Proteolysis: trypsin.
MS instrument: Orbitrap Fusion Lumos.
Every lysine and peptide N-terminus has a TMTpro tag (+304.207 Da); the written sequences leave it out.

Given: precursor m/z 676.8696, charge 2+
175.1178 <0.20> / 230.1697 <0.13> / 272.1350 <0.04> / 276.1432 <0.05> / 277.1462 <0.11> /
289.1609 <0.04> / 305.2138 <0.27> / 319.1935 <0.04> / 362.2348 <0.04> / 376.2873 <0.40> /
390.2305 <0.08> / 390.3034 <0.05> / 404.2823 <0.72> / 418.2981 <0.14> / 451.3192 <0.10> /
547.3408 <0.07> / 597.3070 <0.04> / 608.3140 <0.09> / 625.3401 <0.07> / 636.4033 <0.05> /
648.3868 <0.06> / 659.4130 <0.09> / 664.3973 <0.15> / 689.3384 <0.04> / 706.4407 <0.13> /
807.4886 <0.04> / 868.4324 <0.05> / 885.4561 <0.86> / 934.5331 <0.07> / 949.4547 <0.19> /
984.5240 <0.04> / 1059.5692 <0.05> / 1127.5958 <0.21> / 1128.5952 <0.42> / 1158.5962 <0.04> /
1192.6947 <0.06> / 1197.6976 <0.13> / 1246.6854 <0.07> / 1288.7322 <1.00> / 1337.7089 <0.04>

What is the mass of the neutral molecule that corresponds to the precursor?
Result 1351.725 Da; calc: (m/z − 1.00728) × 2.

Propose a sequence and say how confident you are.
VPYPGM(ox)VNR
Probability correct: 0.98

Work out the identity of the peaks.
y1 (175.12), y2 (289.16), y6 (689.34), y8 (949.45), b1 (404.28), b3 (664.40), y2-NH3 (272.14), y6-CH4SO (625.34), y8-CH4SO (885.46), a1 (376.29), a3 (636.40), tag ion (305.21)

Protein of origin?
Proto-oncogene tyrosine-protein kinase Src (Src, P05480), residues 463 to 471; number of other genes with the same peptide: 1.

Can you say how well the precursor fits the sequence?
Expected m/z 676.8694; deviation +0.3 ppm.

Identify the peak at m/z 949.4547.
Identity of m/z 949.4547: y8 - the last 8 residues (PYPGMVNR), charge 1+.

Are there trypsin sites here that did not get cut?
No site was missed.